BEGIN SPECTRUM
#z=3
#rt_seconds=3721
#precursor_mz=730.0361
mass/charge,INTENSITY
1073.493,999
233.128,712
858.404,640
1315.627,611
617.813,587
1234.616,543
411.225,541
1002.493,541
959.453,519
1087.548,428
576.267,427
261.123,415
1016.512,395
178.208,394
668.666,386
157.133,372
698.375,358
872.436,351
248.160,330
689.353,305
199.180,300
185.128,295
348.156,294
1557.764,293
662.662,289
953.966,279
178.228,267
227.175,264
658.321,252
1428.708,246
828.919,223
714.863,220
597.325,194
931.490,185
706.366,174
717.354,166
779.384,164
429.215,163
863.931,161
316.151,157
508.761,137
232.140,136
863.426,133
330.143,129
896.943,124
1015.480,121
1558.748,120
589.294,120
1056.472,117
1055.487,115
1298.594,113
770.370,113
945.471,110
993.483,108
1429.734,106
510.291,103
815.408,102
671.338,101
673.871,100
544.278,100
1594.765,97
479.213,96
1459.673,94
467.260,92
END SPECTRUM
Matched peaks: 248.160 [y2], 411.225 [y3], 510.291 [y4], 597.325 [y5], 698.375 [y6], 858.404 [y7], 959.453 [y8], 1073.493 [y9], 1315.627 [y10], 658.321 [y10(2+)], 1428.708 [y11], 714.863 [y11(2+)], 1557.764 [y12], 779.384 [y12(2+)], 828.919 [y13(2+)], 872.436 [y14(2+)], 953.966 [y15(2+)], 1002.493 [y16(2+)], 668.666 [y16(3+)], 185.128 [b2], 1055.487 [y9-18], 1056.472 [y9-17], 863.426 [y14-18(2+)], 993.483 [y16-18(2+)], 157.133 [a2], 233.128 [PY-28 internal], 261.123 [PY internal], 316.151 [SVE internal], 330.143 [PYS-18 internal], 348.156 [PYS internal], 479.213 [YSVE internal], 576.267 [PYSVE internal], 689.353 [PYSVEI internal], 863.931 [y14-18(2+) 13C]
Interpretation: IAPYSVEIK(gg)NTC(cam)TSVYTK, almost certain
Chemical formula: C96H154N24O32S
Calculated mass: 2187.0882 Da
Precursor error: -0.8 ppm
Backbone bonds with an ion: 15 of 17
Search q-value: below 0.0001
Protein's organism: Homo sapiens

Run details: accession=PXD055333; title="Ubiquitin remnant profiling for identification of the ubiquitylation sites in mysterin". Taxon: Homo sapiens. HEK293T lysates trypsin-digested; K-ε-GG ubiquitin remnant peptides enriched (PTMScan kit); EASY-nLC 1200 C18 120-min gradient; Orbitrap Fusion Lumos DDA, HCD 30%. Sample details: strain: HEK293T; material: cells; genotype: mysterin RZ finger mutant (H4509A) overexpression; extract: K-ε-GG ubiquitin remnant peptide enrichment. Digested with trypsin. These are HCD spectra acquired on Orbitrap Fusion Lumos.